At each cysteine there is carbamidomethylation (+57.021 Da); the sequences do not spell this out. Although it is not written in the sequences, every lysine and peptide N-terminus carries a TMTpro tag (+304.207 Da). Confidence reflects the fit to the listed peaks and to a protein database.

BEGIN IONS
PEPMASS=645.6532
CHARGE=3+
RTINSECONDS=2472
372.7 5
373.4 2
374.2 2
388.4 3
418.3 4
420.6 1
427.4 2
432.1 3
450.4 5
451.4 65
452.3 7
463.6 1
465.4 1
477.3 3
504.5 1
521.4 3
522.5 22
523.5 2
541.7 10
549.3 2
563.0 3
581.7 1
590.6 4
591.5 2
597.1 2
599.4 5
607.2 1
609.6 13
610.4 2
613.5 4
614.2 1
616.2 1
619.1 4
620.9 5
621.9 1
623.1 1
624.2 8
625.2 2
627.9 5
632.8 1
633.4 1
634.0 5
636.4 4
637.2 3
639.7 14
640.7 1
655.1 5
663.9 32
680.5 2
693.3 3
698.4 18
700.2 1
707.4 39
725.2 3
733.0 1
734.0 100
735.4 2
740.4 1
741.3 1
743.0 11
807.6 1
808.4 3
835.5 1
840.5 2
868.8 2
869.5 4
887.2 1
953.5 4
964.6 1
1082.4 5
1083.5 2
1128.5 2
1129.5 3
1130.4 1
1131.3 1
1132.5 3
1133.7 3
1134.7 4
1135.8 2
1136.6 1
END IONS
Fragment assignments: y1 451.4, y2 522.5, y3 609.6, b4 840.5, b5 953.5, b5(2+) 477.3, b6(2+) 541.7, b7(2+) 599.4, b8(2+) 663.9, b9(2+) 707.4, b10(2+) 743.0, b9-18(2+) 698.4, b10-18(2+) 734.0, p-18(3+) 639.7, y1 iso1 452.3, y2 iso1 523.5, y3 iso1 610.4
Rank 1: CTNCLEDESAK
Est. probability: 0.99
Close rivals: none found
Mods: only the fixed ones; Formula: C66[13C]14H133N17[15N]4O29S2; Intensity explained: 69%; Backbone bonds with an ion: 7 of 10

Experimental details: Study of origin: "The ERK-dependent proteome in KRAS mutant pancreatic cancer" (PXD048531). The sample comes from Homo sapiens. Conditions of this sample: material: cultured cells; health: pancreatic ductal adenocarcinoma (KRAS mutant); extract: total peptides (global proteome); multiplexed conditions: SCH772984 1 uM vs vehicle (DMSO), 1 h and 24 h; fraction: 8. Peptides were produced with trypsin as the protease. Which instrument and fragmentation? Orbitrap Fusion Lumos and CID. Fragments were measured at unit resolution, so match them within 0.5 m/z.